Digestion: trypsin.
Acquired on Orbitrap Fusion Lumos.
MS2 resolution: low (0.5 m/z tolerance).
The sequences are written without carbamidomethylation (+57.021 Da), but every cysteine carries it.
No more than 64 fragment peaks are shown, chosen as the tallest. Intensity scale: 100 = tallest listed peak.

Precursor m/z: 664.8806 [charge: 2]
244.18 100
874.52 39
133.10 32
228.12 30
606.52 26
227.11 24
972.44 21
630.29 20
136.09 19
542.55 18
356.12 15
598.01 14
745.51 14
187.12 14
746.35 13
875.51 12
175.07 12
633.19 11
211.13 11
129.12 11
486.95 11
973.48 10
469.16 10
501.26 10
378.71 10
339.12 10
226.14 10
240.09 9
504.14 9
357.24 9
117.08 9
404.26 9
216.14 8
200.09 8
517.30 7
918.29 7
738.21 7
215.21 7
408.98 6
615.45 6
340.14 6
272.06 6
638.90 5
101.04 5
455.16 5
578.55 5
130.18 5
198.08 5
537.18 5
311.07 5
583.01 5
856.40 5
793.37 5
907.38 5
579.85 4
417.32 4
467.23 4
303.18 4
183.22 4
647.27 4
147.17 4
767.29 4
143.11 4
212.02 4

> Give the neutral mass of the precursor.
1327.747 Da [(m/z − 1.00728) × 2].

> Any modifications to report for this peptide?
No.

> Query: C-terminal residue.
Residue: arginine (R).

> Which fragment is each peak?
874.52 [y7], 228.12 [b2], 630.29 [y5], 356.12 [b3], 745.51 [y6], 875.51 [y7 M+1], 175.07 [y1], 211.13 [b2-NH3], 973.48 [y8], 339.12 [b3-NH3], 404.26 [y3], 200.09 [a2], 517.30 [y4], 615.45 [y10²⁺], 455.16 [b4], 856.40 [y7-H2O], 907.38 [b8-H2O], 303.18 [y2]

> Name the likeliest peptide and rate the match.
VQQVEDLLTKR
Confidence in the match: very strong, 99%

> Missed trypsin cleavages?
Yes: after K10 (1 in all).